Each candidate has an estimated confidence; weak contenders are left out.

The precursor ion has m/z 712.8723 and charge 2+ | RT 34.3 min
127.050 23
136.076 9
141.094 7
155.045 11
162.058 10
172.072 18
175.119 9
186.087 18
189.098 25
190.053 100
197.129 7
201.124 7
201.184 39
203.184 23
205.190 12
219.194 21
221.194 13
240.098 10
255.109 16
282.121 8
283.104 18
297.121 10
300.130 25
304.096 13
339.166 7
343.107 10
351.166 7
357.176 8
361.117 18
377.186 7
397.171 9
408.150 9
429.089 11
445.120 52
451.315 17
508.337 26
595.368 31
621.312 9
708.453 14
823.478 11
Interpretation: (+42.01)-M(+15.99)NGQLDLSGK(+304.21) [99%]
Modifications: acetylation on the N-terminus, oxidation on M1 and an iTRAQ 8-plex tag on K10 | Elemental formula: C52[13C]7H101N16[15N]O21S | Mass error: +1.2 ppm | Bond coverage: 8 of 9 | Precursor neutral mass: 1423.730 Da | Order taken from the database: Q4-L5
Fragment matches:
- 451.315: y1
- 508.337: y2
- 595.368: y3
- 708.453: y4
- 823.478: y5
- 190.053: b1
- 304.096: b2
- 361.117: b3
- 240.098: b2-CH4SO
- 297.121: b3-CH4SO
- 343.107: b3-H2O
- 162.058: a1
- 300.130: NGQ internal
- 357.176: QLD internal

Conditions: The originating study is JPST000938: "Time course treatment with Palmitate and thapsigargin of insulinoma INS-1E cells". The biological source of the sample is Rattus rattus. Sample details: material: INS-1E insulinoma cells; strain: INS-1E. Proteins were subjected to digestion with trypsin. Fragmentation: HCD; instrument: LTQ Orbitrap Velos.